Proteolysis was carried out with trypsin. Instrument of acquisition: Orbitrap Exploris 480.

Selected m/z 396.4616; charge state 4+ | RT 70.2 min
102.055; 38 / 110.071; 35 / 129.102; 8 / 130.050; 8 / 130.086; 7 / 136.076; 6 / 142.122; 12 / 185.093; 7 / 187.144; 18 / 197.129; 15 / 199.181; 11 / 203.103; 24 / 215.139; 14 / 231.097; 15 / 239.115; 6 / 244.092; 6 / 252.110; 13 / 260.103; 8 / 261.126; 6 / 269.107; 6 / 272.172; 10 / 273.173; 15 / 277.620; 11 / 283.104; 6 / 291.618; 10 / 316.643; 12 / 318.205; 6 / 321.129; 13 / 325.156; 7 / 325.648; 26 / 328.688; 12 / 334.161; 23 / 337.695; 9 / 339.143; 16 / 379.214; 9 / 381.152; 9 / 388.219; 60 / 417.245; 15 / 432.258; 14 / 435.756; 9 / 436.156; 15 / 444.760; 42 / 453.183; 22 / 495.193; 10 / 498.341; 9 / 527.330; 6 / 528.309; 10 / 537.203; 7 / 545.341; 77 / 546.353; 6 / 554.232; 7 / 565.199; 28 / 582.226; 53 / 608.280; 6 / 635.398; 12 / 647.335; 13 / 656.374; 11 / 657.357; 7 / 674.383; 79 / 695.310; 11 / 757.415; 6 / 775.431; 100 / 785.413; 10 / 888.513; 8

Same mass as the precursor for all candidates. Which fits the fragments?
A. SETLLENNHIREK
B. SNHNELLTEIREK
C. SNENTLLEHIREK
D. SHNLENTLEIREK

B, which is SNHNELLTEIREK. Matches among the b and y ions: 3 for A, 14 for B, 3 for C and 9 for D.

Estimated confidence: high
Marked peaks:
| m/z | ion |
|---|---|
| 775.431 | y(6) |
| 674.383 | y(5) |
| 545.341 | y(4) |
| 388.219 | y(6)++ |
| 582.226 | b(5) |
| 444.760 | y(7)++ |
| 102.055 | E immonium |
| 110.071 | H immonium |
| 565.199 | b(5)-NH3 |
| 203.103 | internal TE-CO |
| 453.183 | b(4) |
| 187.144 | internal LT-CO |
| 339.143 | b(3) |
| 231.097 | internal TE |
| 197.129 | internal LT-H2O |
| 273.173 | y(4)++ |
| 436.156 | b(4)-NH3 |
| 432.258 | y(3) |
| 215.139 | internal LT |
| 252.110 | internal NH |
| 321.129 | b(3)-H2O |
| 328.688 | y(5)-H2O++ |
| 695.310 | b(6) |
| 656.374 | y(5)-H2O |
| 291.618 | b(5)++ |
| 495.193 | internal NHNE |
| 528.309 | y(4)-NH3 |
| 435.756 | y(7)-H2O++ |
| 379.214 | y(6)-H2O++ |
| 337.695 | y(5)++ |
| 381.152 | internal HNE |
| 888.513 | y(7) |
| 129.102 | y(1)-H2O |
| 130.086 | y(1)-NH3 |
| 657.357 | y(5)-NH3 |
| 554.232 | a(5) |
| 527.330 | y(4)-H2O |
| 244.092 | internal NE |
| 757.415 | y(6)-H2O |
| 283.104 | b(5)-NH3++ |